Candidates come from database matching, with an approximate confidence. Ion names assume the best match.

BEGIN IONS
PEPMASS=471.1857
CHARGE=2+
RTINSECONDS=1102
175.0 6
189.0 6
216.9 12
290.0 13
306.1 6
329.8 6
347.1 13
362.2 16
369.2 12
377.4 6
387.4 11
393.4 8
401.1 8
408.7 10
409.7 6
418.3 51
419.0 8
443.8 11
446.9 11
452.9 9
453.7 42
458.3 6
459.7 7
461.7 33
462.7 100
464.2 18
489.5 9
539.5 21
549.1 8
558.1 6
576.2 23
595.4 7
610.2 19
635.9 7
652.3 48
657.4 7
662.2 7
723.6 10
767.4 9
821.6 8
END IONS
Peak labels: 175.0: y1, 290.0: b2, 306.1: y2, 347.1: b3, 393.4: y3, 464.2: y4, 549.1: b5, 595.4: y5, 652.3: y6, 767.4: y7
Suggested sequence: C(pam)DGMASMR
Assignment confidence: firm
Chemical formula: C34H60N12O13S3
Theoretical neutral mass: 940.3565 Da
Explained intensity: 22%
Bond coverage: 7 of 7
Protein: Sulfate adenylyltransferase (sat, A0ABQ0EAQ0)
Location: 352-359
Taxon: Desulfovibrio falkowii
Neutral mass: 940.357 Da
Order not fixed by the main ion series: none

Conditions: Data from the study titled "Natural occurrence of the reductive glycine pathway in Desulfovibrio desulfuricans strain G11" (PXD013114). Source species: Desulfovibrio falkowii. Sample details: strain: G11 (DSM 7057); material: cells; medium: heterotrophic (acetate/H2/CO2/sulphate); time: late exponential phase. The proteins underwent trypsin digestion. Data were collected with CID fragmentation on LTQ Orbitrap. Low-resolution MS/MS; allow 0.5 m/z on fragment masses.